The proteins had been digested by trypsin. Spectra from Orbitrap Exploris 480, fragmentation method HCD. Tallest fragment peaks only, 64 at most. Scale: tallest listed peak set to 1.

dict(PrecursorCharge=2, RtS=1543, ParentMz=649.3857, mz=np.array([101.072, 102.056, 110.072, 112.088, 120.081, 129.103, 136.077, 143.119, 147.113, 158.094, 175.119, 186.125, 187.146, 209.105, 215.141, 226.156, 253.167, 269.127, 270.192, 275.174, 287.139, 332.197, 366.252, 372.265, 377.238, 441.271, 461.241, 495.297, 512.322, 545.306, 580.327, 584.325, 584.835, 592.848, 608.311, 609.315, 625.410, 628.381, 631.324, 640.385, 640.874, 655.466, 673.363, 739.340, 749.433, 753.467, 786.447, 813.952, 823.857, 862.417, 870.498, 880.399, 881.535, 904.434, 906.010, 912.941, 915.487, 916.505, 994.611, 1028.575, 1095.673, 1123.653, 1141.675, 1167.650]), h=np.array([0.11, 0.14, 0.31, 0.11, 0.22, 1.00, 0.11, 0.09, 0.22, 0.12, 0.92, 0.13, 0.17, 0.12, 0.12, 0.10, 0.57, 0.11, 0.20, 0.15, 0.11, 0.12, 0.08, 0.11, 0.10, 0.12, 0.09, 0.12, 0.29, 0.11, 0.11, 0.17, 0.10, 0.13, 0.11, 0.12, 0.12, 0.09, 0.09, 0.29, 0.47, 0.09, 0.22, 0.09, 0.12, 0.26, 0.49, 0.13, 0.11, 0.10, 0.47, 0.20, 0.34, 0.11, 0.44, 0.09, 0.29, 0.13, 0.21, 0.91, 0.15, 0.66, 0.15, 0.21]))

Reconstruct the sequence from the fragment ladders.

The precursor m/z of 649.3857 at charge 2+ translates to a neutral mass of 1296.757 Da.

y ladder from the C-terminus, baseline water + proton = 19.018:
y1 175.119: +156.101 = R
y? 545.306: +370.187 = a gap, left open
y? 673.363: +128.057 = Q
y? 786.447: +113.084 = L/I
y? 915.487: +129.040 = E
y? 1028.575: +113.088 = L/I
Whole peptide (MH+) minus the last y ion: 269.19 = tentatively L/I + R, order unknown

b ladder from the N-terminus, baseline proton = 1.007:
b2 270.192: +269.185 = tentatively L/I + R, order unknown
b4 512.322: +242.130 = tentatively E + L/I, or K + N, order unknown
b5 625.410: +113.088 = L/I
b6 753.467: +128.057 = Q
b7 881.535: +128.068 = Q
b8 994.611: +113.076 = L/I
b9 1123.653: +129.042 = E
Mass difference, last b ion to MH+ minus H2O: 156.10 = R

Together the steps give [gap 269.185]LELQQLER, with each open stretch written as its mass. L is written for L/I.

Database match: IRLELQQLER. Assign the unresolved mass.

269.185 = IR (calculated 269.185)
The whole peptide comes to 1296.751 Da, against 1296.757 measured.

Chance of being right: 99%
Marked peaks:
* 101.072 = immonium Q
* 102.056 = immonium E
* 112.088 = immonium R-17
* 158.094 = y1-17
* 175.119 = y1
* 253.167 = b2-17
* 270.192 = b2
* 287.139 = y2-17
* 366.252 = b3-17
* 377.238 = b6^2
* 441.271 = b7^2
* 495.297 = b4-17
* 512.322 = b4
* 545.306 = y4
* 584.325 = y9-17^2
* 592.848 = y9^2
* 625.410 = b5
* 640.385 = p-18^2
* 640.874 = p-17^2
* 673.363 = y5
* 753.467 = b6
* 786.447 = y6
* 881.535 = b7
* 915.487 = y7
* 994.611 = b8
* 1028.575 = y8
* 1123.653 = b9
* 1167.650 = y9-17